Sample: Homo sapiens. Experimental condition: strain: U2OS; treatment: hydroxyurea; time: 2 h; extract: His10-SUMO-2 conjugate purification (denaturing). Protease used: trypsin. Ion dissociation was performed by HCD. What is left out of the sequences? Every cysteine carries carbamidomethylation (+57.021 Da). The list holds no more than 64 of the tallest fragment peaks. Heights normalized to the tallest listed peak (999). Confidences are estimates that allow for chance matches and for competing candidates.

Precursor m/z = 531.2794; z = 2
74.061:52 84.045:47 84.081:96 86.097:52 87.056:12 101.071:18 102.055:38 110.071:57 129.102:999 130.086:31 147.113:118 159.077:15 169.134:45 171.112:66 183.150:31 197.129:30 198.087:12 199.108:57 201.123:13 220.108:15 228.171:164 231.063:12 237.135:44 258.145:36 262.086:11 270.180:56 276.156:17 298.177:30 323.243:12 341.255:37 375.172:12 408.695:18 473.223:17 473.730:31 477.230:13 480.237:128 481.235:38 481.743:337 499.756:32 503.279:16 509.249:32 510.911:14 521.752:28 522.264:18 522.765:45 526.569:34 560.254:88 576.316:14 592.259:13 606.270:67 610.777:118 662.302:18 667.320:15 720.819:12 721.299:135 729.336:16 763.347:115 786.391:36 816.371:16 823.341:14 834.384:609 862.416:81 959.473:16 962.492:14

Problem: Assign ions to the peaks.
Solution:
E-H2O immonium	84.045
K-NH3 immonium	84.081
L/I immonium	86.097
N immonium	87.056
E immonium	102.055
y1-H2O	129.102
y1-NH3	130.086
y1	147.113
b2	228.171
y2-H2O	258.145
y2	276.156
b3-H2O	323.243
b3	341.255
y4	477.230
y8++	481.743
p-NH3++	522.765
y5	606.270
y6	721.299
y7-H2O	816.371
y7	834.384

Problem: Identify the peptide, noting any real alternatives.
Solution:
- VKLDENSEK, 99%

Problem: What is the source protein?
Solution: Cyclin-dependent kinase 12 (CDK12, Q9NYV4), residues 481 to 489.